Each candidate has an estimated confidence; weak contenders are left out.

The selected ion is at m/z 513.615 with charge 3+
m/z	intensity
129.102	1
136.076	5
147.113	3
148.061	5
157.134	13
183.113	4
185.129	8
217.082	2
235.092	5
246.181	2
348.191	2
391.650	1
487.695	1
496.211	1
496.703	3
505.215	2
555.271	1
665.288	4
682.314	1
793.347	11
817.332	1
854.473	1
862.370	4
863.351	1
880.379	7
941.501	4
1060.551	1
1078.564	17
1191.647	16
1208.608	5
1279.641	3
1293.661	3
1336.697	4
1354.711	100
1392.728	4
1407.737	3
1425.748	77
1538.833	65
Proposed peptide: LAYLHSHKDEVVK
Certainty: 0.99
Lower-ranked matches: none
Formula: C70H111N19O20
Calculated mass: 1537.8253 Da
Explained intensity: 84%
Bonds covered: 8 of 12
Precursor neutral mass: 1537.823 Da
Residues the ladder does not order: H7-V11
Matched peaks: y1-H2O at 129.102 | immonium Y at 136.076 | y1 at 147.113 | a2 at 157.134 | b2 at 185.129 | y2 at 246.181 | b3 at 348.191 | y7 at 854.473 | y8 at 941.501 | y9-H2O at 1060.551 | y9 at 1078.564 | y10 at 1191.647 | b11 at 1293.661 | y11-H2O at 1336.697 | y11 at 1354.711 | b12 at 1392.728 | y12-H2O at 1407.737 | y12 at 1425.748 | precursor at 1538.833

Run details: Species: Mus musculus. The sample: material: CD4+ effector T cells; extract: Strep-Tactin affinity purification of PD-1 complexes. Digestion of the proteins employed trypsin. Source instrument: Orbitrap Fusion Lumos. These are deconvoluted peaks, so an ion of higher charge, the precursor included, can appear at its 1+ m/z.